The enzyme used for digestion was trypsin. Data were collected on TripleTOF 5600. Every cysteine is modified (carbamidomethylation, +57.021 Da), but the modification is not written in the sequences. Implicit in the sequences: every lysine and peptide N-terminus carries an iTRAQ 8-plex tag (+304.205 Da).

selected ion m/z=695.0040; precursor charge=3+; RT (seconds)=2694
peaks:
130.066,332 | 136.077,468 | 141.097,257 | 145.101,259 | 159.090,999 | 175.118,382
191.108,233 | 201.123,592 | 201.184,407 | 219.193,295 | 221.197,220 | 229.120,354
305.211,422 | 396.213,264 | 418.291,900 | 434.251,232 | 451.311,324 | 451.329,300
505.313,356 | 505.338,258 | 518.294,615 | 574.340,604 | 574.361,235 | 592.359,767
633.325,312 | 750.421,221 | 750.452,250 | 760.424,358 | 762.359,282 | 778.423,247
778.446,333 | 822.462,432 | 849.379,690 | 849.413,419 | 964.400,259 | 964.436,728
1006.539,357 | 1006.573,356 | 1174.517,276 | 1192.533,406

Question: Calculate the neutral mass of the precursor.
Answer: 2081.990 Da, which is the difference m/z − 1.00728 multiplied by 3.

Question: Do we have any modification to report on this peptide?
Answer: No.

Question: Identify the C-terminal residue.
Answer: That is arginine (R).

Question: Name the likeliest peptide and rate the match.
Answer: ISSWIDLDSEDETIR
Confidence in the match: 0.99

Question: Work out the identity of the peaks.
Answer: 159.090 (Imm-W), 175.118 (y1), 201.123 (internal ID-28), 229.120 (internal ID), 305.211 (whole tag), 418.291 (b1), 505.338 (b2), 518.294 (y4), 574.340 (b3-18), 592.359 (b3), 633.325 (y5), 750.452 (a4), 760.424 (b4-18), 762.359 (y6), 778.446 (b4), 849.379 (y7), 964.436 (y8), 1006.539 (b6), 1174.517 (y10-18), 1192.533 (y10)